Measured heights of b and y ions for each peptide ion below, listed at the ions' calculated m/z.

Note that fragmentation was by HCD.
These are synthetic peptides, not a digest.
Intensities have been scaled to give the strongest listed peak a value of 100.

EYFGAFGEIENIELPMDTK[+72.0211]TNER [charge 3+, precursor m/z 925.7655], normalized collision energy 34
175.1190; 6 "y1+"
293.1132; 5 "b2+"
304.1616; 2 "y2+"
418.2045; 3 "y3+"
497.2031; 1 "b4+"
519.2521; 10 "y4+"
568.2402; 5 "b5+"
582.2717; 24 "y9++"
638.8137; 2 "y10++"
715.3086; 4 "b6+"
719.3682; 6 "y5+"
772.3301; 2 "b7+"
820.4159; 22 "y6+"
901.3727; 6 "b8+"
935.4429; 27 "y7+"
1014.4567; 4 "b9+"
1066.4834; 16 "y8+"
1143.4993; 4 "b10+"
1163.5361; 100 "y9+"
1257.5422; 5 "b11+"
1276.6201; 12 "y10+"
1370.6263; 2 "b12+"
1405.6627; 12 "y11+"

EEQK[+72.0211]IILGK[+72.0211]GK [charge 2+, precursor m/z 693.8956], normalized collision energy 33
147.1128; 15 "y1+"
204.1343; 28 "y2+"
259.0925; 6 "b2+"
387.1510; 7 "b3+"
404.2504; 19 "y3+"
461.2718; 87 "y4+"
564.8530; 2 "y9++"
574.3559; 74 "y5+"
587.2672; 17 "b4+"
687.4399; 100 "y6+"
700.3512; 7 "b5+"
800.5240; 69 "y7+"
813.4352; 3 "b6+"
1000.6401; 30 "y8+"
1128.6987; 6 "y9+"

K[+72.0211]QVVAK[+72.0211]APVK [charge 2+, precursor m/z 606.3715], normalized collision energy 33
147.1128; 15 "y1+"
246.1812; 3 "y2+"
329.1819; 80 "b2+"
343.2340; 65 "y3+"
392.7500; 1 "y7++"
399.7396; 1 "b6++"
414.2711; 32 "y4+"
428.2504; 40 "b3+"
483.7846; 1 "b8++"
527.3188; 5 "b4+"
598.3559; 5 "b5+"
614.3872; 17 "y5+"
685.4243; 49 "y6+"
784.4927; 77 "y7+"
798.4720; 2 "b6+"
869.5091; 3 "b7+"
883.5612; 100 "y8+"
1011.6197; 19 "y9+"

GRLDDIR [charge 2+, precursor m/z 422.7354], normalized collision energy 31
175.1190; 16 "y1+"
214.1299; 4 "b2+"
279.1375; 1 "b5++"
288.2030; 100 "y2+"
316.1741; 1 "y5++"
327.2139; 1 "b3+"
394.2247; 1 "y6++"
403.2299; 5 "y3+"
442.2408; 9 "b4+"
518.2569; 3 "y4+"
557.2678; 87 "b5+"
631.3409; 6 "y5+"
670.3519; 4 "b6+"

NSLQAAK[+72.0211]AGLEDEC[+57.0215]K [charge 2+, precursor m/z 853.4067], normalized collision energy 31
147.1128; 86 "y1+"
202.0822; 77 "b2+"
307.1435; 4 "y2+"
315.1663; 100 "b3+"
436.1860; 1 "y3+"
443.2249; 22 "b4+"
457.2405; 21 "b9++"
514.2620; 19 "b5+"
585.2991; 11 "b6+"
596.7794; 9 "y10++"
700.3386; 2 "b13++"
785.4152; 1 "b7+"
850.3611; 5 "y7+"
856.4523; 1 "b8+"
913.4738; 1 "b9+"
921.3982; 2 "y8+"
1155.6005; 6 "b11+"
1192.5514; 6 "y10+"
1270.6273; 2 "b12+"

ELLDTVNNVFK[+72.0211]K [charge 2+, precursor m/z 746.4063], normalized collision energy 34
147.1128; 42 "y1+"
243.1339; 100 "b2+"
347.2289; 72 "y2+"
356.2180; 7 "b3+"
411.2294; 4 "y6++"
471.2449; 3 "b4+"
494.2973; 87 "y3+"
572.2926; 4 "b5+"
593.3657; 20 "y4+"
707.4086; 23 "y5+"
821.4516; 83 "y6+"
920.5200; 40 "y7+"
1021.5677; 43 "y8+"
1136.5946; 76 "y9+"
1249.6787; 35 "y10+"

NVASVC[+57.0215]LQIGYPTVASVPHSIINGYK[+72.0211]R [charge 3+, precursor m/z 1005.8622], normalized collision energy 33
175.1190; 4 "y1+"
214.1186; 29 "b2+"
285.1557; 13 "b3+"
355.1850; 3 "y5++"
372.1878; 6 "b4+"
375.2350; 2 "y2+"
471.2562; 1 "b5+"
538.2984; 2 "y3+"
580.3146; 3 "y9++"
595.3198; 3 "y4+"
628.8409; 9 "y10++"
678.3751; 1 "y11++"
709.3628; 6 "y5+"
757.4097; 3 "y13++"
806.9439; 2 "y14++"
822.4468; 7 "y6+"
905.9941; 14 "y16++"
935.5309; 5 "y7+"
987.5258; 3 "y17++"
1016.0366; 5 "y18++"
1022.5629; 12 "y8+"
1042.5350; 1 "b10+"
1072.5786; 3 "y19++"
1136.6079; 1 "y20++"
1159.6218; 4 "y9+"
1193.1499; 1 "y21++"
1256.6746; 100 "y10+"
1355.7430; 7 "y11+"
1442.7750; 12 "y12+"
1513.8121; 15 "y13+"
1612.8806; 4 "y14+"
1713.9282; 2 "y15+"
1810.9810; 17 "y16+"
1974.0443; 1 "y17+"